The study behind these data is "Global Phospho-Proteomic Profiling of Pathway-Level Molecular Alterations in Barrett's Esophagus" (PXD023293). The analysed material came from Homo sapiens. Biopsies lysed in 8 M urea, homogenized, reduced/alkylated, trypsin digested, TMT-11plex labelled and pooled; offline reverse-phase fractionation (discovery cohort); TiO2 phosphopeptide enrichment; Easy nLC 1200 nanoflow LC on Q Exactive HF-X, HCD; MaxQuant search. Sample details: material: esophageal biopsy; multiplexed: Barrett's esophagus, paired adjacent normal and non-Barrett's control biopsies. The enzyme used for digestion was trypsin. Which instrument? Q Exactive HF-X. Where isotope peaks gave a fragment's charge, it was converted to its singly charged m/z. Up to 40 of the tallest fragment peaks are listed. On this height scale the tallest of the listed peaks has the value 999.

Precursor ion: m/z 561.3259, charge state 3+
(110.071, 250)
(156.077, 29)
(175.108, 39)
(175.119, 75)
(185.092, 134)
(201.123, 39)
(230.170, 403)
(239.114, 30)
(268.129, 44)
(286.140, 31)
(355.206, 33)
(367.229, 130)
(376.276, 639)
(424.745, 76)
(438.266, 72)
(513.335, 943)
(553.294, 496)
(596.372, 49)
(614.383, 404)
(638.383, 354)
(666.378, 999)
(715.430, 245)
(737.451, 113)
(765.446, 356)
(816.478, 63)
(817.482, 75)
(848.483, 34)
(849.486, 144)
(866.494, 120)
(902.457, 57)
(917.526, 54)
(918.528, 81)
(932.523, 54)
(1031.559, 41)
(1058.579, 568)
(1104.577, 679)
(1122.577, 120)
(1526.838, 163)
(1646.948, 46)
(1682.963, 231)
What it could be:
  [TMT6plex]-HADIVTTTTHK[TMT6plex], almost certain
Modified residues: a TMT 6/10/11-plex tag on the N-terminus and a TMT 6/10/11-plex tag on K11; Error: -0.4 ppm; Bond coverage: 10 of 10; Species: Homo sapiens; Order not shown by the fragments: none
Explained peaks:
(110.071, 250) [imm. H]
(156.077, 29) [unassigned]
(175.108, 39) [unassigned]
(175.119, 75) [unassigned]
(185.092, 134) [unassigned]
(201.123, 39) [int VT]
(230.170, 403) [cleaved tag]
(239.114, 30) [int TH]
(268.129, 44) [unassigned]
(286.140, 31) [unassigned]
(355.206, 33) [unassigned]
(367.229, 130) [b1]
(376.276, 639) [y1]
(424.745, 76) [b6-H2O 2+]
(438.266, 72) [b2]
(513.335, 943) [y2]
(553.294, 496) [b3]
(596.372, 49) [y3-H2O]
(614.383, 404) [y3]
(638.383, 354) [a4]
(666.378, 999) [b4]
(715.430, 245) [y4]
(737.451, 113) [a5]
(765.446, 356) [b5]
(816.478, 63) [y5]
(817.482, 75) [unassigned]
(848.483, 34) [b6-H2O]
(849.486, 144) [unassigned]
(866.494, 120) [b6]
(902.457, 57) [unassigned]
(917.526, 54) [y6]
(918.528, 81) [unassigned]
(932.523, 54) [unassigned]
(1031.559, 41) [unassigned]
(1058.579, 568) [unassigned]
(1104.577, 679) [unassigned]
(1122.577, 120) [unassigned]
(1526.838, 163) [unassigned]
(1646.948, 46) [unassigned]
(1682.963, 231) [unassigned]